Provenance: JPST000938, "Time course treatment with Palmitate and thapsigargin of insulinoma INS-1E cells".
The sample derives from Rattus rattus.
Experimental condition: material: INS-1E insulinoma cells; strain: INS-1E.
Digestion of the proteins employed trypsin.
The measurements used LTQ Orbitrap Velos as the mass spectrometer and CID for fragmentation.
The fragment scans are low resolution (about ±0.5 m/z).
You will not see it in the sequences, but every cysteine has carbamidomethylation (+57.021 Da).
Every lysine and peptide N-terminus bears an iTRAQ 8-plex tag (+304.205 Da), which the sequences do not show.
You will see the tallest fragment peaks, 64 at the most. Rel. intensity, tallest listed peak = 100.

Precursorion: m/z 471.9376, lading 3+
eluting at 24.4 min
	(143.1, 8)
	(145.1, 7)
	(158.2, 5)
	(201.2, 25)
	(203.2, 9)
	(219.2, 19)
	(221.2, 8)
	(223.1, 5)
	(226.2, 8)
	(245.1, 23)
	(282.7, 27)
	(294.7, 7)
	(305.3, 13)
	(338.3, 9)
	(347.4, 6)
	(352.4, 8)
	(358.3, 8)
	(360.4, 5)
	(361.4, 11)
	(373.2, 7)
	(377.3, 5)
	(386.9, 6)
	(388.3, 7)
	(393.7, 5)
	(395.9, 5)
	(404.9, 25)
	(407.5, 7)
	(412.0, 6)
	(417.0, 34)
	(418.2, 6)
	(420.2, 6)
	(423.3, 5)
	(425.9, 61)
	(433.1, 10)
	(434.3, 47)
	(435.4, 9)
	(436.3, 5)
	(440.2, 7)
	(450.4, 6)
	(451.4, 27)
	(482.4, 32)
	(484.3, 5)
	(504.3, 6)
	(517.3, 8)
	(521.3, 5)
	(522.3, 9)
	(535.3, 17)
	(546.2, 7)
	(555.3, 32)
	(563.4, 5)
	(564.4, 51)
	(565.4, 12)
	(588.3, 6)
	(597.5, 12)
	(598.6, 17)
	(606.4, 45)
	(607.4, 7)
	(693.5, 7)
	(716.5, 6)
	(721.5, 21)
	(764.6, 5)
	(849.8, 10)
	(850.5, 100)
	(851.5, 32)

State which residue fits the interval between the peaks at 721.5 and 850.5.
With a residue mass of 129.0, glutamate (E) matches the gap of 129.0.

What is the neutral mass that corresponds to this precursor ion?
1412.791 Da = 3 × (m/z − 1.00728).

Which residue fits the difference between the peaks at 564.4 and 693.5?
The distance between the peaks is 129.1, which fits the residue mass of glutamate (E), 129.0.

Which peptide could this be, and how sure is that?
#1 ETADELK	very high, 99%

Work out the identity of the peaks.
451.4 → y1
226.2 → y1(2+)
564.4 → y2
282.7 → y2(2+)
693.5 → y3
404.9 → y4(2+)
440.2 → y5(2+)
434.3 → b1
535.3 → b2
606.4 → b3
721.5 → b4
361.4 → b4(2+)
850.5 → b5
425.9 → b5(2+)
482.4 → b6(2+)
517.3 → b2-18
352.4 → b4-18(2+)
417.0 → b5-18(2+)
435.4 → b1 13C
565.4 → y2 13C
607.4 → b3 13C
851.5 → b5 13C

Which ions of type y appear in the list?
y1, y2, y3, y4 and y5.